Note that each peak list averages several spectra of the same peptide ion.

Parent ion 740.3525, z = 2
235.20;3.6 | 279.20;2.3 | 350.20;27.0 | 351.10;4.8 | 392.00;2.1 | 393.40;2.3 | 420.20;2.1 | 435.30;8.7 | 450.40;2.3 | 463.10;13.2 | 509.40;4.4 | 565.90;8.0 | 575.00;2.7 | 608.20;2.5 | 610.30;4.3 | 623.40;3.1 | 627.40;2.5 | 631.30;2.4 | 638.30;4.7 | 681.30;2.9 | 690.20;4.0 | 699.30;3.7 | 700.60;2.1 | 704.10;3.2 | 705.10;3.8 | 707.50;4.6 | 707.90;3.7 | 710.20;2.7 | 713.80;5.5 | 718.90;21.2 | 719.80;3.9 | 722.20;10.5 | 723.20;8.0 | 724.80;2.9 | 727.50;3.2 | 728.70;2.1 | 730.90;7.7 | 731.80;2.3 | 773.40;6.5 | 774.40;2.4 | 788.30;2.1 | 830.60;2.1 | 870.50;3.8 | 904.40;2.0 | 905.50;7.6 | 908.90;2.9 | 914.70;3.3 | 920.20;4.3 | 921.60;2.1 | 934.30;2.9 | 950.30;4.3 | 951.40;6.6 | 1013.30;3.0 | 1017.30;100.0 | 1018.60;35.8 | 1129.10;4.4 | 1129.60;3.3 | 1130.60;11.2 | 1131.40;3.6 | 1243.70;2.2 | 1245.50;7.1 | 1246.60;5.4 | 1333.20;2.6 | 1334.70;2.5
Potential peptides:
#1 AYDLPFYC[Carbamidomethyl]VGFK	99%
Elemental formula: C72H98N14O18S
Matched intensity: 49%
Protein: 1,3-beta-glucan synthase component bgs1 (bgs1, Q10287)
Residues: 799-810
Organism: Schizosaccharomyces pombe
Assigned peaks: 235.20 = b2, 350.20 = b3, 435.30 = a4, 463.10 = b4, 565.90 = y9++, 610.30 = y5, 773.40 = y6, 774.40 = y6 13C, 870.50 = b7, 920.20 = y7, 1017.30 = y8, 1129.60 = b9, 1130.60 = y9, 1131.40 = y9 13C, 1245.50 = y10, 1246.60 = y10 13C

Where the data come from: Material from Schizosaccharomyces pombe was analysed. Ion dissociation was performed by CID. MS2 resolution: low (0.5 m/z tolerance).